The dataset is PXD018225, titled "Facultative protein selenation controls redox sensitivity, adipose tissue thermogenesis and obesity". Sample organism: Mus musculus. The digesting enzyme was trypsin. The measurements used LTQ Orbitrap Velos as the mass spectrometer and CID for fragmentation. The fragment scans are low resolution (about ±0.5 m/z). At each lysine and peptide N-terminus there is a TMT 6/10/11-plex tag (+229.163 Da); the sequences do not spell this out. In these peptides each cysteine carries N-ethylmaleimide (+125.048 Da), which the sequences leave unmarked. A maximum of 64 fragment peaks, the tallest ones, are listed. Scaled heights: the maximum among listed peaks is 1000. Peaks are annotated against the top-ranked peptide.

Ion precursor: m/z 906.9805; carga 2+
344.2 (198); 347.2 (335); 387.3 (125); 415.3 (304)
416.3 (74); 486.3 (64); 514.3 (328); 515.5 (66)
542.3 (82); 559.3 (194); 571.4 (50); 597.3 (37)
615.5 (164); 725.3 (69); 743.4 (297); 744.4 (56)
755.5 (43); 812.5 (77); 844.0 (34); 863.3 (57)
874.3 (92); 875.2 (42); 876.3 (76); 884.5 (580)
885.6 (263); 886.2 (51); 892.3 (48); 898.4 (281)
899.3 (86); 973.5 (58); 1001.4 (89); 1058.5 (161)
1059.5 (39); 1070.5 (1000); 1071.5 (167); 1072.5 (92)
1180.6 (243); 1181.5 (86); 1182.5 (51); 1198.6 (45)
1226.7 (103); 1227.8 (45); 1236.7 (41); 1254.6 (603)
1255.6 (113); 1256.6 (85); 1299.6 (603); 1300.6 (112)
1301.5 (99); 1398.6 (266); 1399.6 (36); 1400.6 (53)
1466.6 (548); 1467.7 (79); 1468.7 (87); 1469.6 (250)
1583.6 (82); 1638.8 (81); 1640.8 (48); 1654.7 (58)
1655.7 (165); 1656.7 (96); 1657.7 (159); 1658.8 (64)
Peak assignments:
- 347.2: y3
- 559.3: y5
- 755.5: y7
- 812.5: y8
- 1070.5: y10
- 1198.6: y11
- 1299.6: y12
- 1398.6: y13
- 1469.6: y14
- 344.2: b1
- 415.3: b2
- 514.3: b3
- 615.5: b4
- 743.4: b5
- 1001.4: b7
- 1058.5: b8
- 1254.6: b10
- 1466.6: b12
- 1638.8: b14
- 542.3: y5-NH3
- 1180.6: y11-H2O
- 597.3: b4-H2O
- 725.3: b5-H2O
- 1236.7: b10-H2O
- 387.3: a2
- 486.3: a3
- 973.5: a7
- 1226.7: a10
- 416.3: b2 iso1
- 515.5: b3 iso1
- 744.4: b5 iso1
- 1059.5: b8 iso1
- 1071.5: y10 iso1
- 1181.5: y11-H2O iso1
- 1255.6: b10 iso1
- 1300.6: y12 iso1
- 1399.6: y13 iso1
- 1467.7: b12 iso1
Proposed sequence: NAVTQE[Dehydrated]FGPVPDTAR (90%)
Calculated monoisotopic mass: 1811.9369 Da
Error: +5.3 ppm
Intensity explained: 72%
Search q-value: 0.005
Protein: Aconitate hydratase, mitochondrial (Aco2, Q99KI0)
Organism: Mus musculus
Neutral mass: 1811.946 Da
Residues whose order the peaks leave open: E6-F7, P9-V10, P11-D12, T13-A14